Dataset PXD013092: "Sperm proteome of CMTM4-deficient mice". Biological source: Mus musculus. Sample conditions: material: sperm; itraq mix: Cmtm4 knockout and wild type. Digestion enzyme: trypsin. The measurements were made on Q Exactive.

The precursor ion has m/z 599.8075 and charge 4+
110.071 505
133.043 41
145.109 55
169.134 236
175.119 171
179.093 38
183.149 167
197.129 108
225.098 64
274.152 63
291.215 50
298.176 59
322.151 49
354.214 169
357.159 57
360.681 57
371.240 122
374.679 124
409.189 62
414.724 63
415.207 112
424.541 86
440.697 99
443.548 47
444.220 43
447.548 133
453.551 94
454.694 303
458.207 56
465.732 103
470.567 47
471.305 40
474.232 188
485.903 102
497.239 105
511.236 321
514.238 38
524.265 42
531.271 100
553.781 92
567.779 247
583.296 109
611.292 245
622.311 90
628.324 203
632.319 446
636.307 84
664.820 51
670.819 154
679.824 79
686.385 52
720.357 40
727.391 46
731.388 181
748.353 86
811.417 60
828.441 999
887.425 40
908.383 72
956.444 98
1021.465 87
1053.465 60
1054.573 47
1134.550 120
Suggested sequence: (+144.10)-EAEHHC(+57.02)LLHSPIPVTC(+57.02)PVR [almost certain]
Mods: an iTRAQ 4-plex tag on the N-terminus, carbamidomethylation on C6 and carbamidomethylation on C16
Error: -0.1 ppm
Matched intensity: 76%
Backbone bonds with an ion: 16 of 18
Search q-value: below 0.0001
Protein: Palmitoyl-protein thioesterase ABHD10, mitochondrial (Abhd10, Q6PE15)
Observed mass: 2395.201 Da
Identified fragments: 110.07 (H immonium), 133.04 (C(cam) immonium), 145.11 (cleaved tag), 169.13 (internal PV-CO), 175.12 (y1), 197.13 (internal PV), 225.10 (internal HS), 274.15 (b1), 298.18 (internal SPI), 322.15 (internal HSP), 354.21 (y3-NH3), 357.16 (internal C(+57.02)PV), 371.24 (y3), 374.68 (b5²⁺), 414.72 (y7²⁺), 424.54 (b9³⁺), 453.55 (b10³⁺), 454.69 (b6²⁺), 458.21 (internal PVTC(+57.02)), 474.23 (b3), 485.90 (b11³⁺), 511.24 (b7²⁺), 524.27 (internal HC(+57.02)LL), 531.27 (y4), 567.78 (b8²⁺), 583.30 (a4), 611.29 (b4), 632.32 (y5), 636.31 (b9²⁺), 670.82 (b10-H2O²⁺), 679.82 (b10²⁺), 720.36 (a5), 731.39 (y6), 748.35 (b5), 811.42 (y7-NH3), 828.44 (y7), 908.38 (b6), 1021.47 (b7), 1134.55 (b8)